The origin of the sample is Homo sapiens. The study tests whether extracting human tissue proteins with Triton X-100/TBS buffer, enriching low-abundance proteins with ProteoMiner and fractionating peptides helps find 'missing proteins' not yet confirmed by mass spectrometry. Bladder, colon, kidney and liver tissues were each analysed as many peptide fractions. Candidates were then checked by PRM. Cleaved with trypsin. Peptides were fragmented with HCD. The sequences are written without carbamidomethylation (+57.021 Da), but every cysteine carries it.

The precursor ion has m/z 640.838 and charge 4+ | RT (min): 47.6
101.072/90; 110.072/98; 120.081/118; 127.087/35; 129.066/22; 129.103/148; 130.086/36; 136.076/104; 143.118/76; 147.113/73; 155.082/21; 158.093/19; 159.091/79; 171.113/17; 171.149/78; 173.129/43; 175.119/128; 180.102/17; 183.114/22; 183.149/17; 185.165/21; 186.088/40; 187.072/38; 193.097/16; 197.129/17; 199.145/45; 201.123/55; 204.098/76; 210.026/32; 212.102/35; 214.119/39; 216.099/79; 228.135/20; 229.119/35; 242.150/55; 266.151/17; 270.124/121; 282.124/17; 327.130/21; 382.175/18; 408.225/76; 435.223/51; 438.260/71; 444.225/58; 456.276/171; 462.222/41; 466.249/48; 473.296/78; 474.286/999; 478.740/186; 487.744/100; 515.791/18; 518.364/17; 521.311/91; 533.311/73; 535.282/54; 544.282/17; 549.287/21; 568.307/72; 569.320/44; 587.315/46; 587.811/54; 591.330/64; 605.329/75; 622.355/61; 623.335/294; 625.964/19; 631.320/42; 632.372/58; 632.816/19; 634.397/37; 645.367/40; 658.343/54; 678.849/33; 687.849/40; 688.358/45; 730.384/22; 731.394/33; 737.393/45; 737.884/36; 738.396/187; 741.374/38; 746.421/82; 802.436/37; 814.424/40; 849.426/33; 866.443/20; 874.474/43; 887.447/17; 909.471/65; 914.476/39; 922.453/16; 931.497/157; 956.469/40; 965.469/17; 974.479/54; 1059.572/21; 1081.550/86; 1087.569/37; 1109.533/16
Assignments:
175.119 → y1 +R
645.367 → y5
746.421 → y6 +T
874.474 → y7 +Q
931.497 → y8 +G
466.249 → y8++
515.791 → y9++ +V
587.811 → y11++ +GS
623.335 → y12++ +A
687.849 → y13++ +E
737.393 → y14++ +V
462.222 → b4
887.447 → b8
444.225 → b8++
974.479 → b9 +S
487.744 → b9++
1087.569 → b10 +I
544.282 → b10++
658.343 → b12++ +VE
158.093 → y1-NH3
914.476 → y8-NH3
678.849 → y13-H2O++
741.374 → b7-H2O
435.223 → b8-H2O++
956.469 → b9-H2O
478.740 → b9-H2O++
535.282 → b10-H2O++
1059.572 → a10
216.099 → int(AGS)
101.072 → imm. Q
110.072 → imm. H
ID: (pyro)-QGHRPLSQSIVEAGSVGQTDLNKR
Confidence in the match: confident, 99%
Modified residues: cyclisation to pyroglutamate on the N-terminus | Intensity explained: 32% | Bond coverage: 13 of 23 | Source protein: Paralemmin-3 (PALM3, A6NDB9) | Location: 118-141 | Taxon: Homo sapiens | Observed mass: 2559.323 Da